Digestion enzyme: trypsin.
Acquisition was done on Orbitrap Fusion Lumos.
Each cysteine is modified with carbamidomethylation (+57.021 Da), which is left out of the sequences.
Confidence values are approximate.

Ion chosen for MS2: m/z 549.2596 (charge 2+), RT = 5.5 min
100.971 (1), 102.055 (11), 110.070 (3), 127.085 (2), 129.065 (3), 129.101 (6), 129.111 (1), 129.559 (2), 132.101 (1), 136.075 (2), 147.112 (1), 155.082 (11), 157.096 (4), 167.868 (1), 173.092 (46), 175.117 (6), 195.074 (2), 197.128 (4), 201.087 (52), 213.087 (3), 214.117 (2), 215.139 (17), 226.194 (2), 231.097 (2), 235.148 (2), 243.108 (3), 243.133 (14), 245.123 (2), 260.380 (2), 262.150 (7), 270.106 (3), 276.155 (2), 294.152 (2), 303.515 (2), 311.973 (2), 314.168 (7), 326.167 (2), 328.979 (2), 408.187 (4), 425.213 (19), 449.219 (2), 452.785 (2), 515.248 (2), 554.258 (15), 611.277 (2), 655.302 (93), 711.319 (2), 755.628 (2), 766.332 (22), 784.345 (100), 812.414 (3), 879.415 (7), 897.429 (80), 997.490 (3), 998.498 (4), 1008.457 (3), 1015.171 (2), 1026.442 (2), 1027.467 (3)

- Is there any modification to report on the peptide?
  No, none.

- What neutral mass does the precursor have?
  From (m/z − 1.00728) × 2 we get 1096.505 Da.

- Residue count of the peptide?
  Number of residues: 9.

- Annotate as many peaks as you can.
  y1 +R 175.117; y2 +S 262.150; y3 +Y 425.213; y4 +E 554.258; y5 +T 655.302; y6 +E 784.345; y7 +I 897.429; y7²⁺ 449.219; b2 +AE 201.087; b3 +I 314.168; y2-NH3 245.123; y3-NH3 408.187; y6-H2O 766.332; y7-H2O 879.415; y8-H2O 1008.457; a2 173.092; int ET-H2O 213.087; int EI-CO 215.139; int ET 231.097; int EI 243.133; imm E 102.055; imm Y 136.075

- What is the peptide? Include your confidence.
  #1 AEIETEYSR [firm]

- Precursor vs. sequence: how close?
  Using the theoretical m/z of 549.2591, one obtains an error of +0.9 ppm.